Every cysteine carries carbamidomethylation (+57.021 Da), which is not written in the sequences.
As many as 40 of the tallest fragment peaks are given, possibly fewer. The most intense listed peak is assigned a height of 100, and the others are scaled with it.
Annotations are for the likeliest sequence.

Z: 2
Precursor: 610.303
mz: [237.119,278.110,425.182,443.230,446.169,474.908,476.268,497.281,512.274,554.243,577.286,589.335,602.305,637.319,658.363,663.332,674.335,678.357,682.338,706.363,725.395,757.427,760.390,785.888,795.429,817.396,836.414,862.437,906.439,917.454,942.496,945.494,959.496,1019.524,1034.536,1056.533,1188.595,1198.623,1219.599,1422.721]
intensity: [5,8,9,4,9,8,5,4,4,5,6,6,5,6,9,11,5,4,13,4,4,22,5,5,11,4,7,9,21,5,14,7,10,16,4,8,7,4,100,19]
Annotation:
y6	682.338
y7	795.429
y8	942.496
y9	1056.533
b2	278.110
b3	425.182
precursor	1219.599
Best match: YNFIADVVEK plus a sodium ion in place of a proton (+21.982 Da), site not determined
Chance of being right: 0.40
Observed mass: 1218.591 Da

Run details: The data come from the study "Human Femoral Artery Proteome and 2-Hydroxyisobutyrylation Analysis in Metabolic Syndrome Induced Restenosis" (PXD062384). organism=Homo sapiens. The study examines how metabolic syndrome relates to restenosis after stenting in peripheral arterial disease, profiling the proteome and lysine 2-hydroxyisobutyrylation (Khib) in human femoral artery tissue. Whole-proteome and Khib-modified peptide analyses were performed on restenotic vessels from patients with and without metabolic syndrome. Protein cleavage by trypsin. Mass spectrometer used: timsTOF Pro. Fragment peaks have been charge-reduced to 1+ wherever their charge could be determined.